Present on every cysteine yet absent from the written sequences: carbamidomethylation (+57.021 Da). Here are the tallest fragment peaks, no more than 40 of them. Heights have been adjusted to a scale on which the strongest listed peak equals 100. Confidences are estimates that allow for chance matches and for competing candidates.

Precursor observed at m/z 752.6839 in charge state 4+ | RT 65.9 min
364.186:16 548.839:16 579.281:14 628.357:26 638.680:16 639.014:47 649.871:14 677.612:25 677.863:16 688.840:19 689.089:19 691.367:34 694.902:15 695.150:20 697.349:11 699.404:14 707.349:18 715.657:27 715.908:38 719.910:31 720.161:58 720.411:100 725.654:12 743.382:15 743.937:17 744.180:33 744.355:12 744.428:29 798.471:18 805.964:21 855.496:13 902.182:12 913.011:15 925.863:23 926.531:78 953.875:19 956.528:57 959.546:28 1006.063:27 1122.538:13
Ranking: {"KINKGTIEIVSDVVVVKAGERVGPSQATL": "90%"}
Mods: none
Calculated monoisotopic mass: 3006.7077 Da
Explained intensity: 25%
Bonds covered: 9 of 28
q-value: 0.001
Source protein: 60S acidic ribosomal protein P0 (CHLRE_12g520500v5, A8J5Z0)
Protein positions: 154-182
Protein's organism: Chlamydomonas reinhardtii
Order taken from the database: K1-I9, V16-Q26
Interpreted peaks:
y19^2+	956.528
b28^3+	959.546
y20^2+	1006.063
b27^3+	925.863
y16^2+	805.964
b15^2+	798.471
b10^2+	548.839
y18^2+	913.011
b12^2+	649.871
b13^2+	699.404
y17^2+	855.496
b26^3+	902.182

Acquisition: Species: Chlamydomonas reinhardtii. Cleavage enzyme: chymotrypsin. The measurements used Orbitrap Fusion Lumos as the mass spectrometer and CID for fragmentation.